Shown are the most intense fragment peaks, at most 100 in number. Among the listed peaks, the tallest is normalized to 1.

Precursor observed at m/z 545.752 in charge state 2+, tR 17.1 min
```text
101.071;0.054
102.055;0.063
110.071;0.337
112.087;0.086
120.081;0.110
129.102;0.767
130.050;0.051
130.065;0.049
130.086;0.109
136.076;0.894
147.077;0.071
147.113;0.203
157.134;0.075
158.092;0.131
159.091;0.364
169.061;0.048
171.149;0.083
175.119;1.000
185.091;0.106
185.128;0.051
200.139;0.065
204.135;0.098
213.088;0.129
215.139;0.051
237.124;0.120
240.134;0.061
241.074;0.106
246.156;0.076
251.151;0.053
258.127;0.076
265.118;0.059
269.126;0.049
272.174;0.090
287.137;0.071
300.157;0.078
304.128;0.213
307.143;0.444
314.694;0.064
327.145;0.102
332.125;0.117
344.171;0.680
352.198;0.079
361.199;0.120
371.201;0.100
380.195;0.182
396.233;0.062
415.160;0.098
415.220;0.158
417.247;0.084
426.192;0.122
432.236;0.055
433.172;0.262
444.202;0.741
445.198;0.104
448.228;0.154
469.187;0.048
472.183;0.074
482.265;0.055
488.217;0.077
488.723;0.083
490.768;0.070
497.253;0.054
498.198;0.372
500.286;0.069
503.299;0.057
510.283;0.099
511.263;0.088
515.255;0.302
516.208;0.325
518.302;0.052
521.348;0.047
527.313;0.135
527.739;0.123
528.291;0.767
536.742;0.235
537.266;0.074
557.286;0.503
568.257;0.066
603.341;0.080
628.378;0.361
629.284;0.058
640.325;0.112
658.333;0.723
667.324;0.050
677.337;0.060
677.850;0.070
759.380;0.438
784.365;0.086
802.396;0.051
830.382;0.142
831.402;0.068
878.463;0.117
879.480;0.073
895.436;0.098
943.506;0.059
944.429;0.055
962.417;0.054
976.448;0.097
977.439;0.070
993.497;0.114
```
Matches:
  (-17.03)-QGYTTIHCGK, probability 99%
Molecular formula: C47H71N13O15S; Calculated mass: 1089.4913 Da; Matched intensity: 42%; Bond coverage: 8 of 9; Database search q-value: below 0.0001; Organism: Akkermansia muciniphila; Observed mass: 1089.489 Da; Order not fixed by the main ion series: Q1-G2
Interpreted peaks:
101.07	imm. Q
110.07	imm. H
129.10	y1-H2O
130.09	y1-NH3
136.08	imm. Y
147.11	y1
169.06	b2
204.14	y2
304.13	a3
307.14	y3
332.13	b3
352.20	internal TIH
380.20	y7(2+)
415.16	b4-H2O
426.19	y4-H2O
433.17	b4
444.20	y4
516.21	b5-H2O
557.29	y5
640.33	y6-H2O
658.33	y6
759.38	y7
784.37	b7

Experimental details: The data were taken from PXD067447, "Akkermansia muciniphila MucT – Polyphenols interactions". The sample was taken from Akkermansia muciniphila ATCC BAA-835. The sample: strain: MucT (ATCC BAA-835); material: cells; medium: basal medium; treatment: vehicle control; time: 12 h. The proteins had been digested by trypsin. MS/MS on Orbitrap Exploris 480, fragmentation by HCD.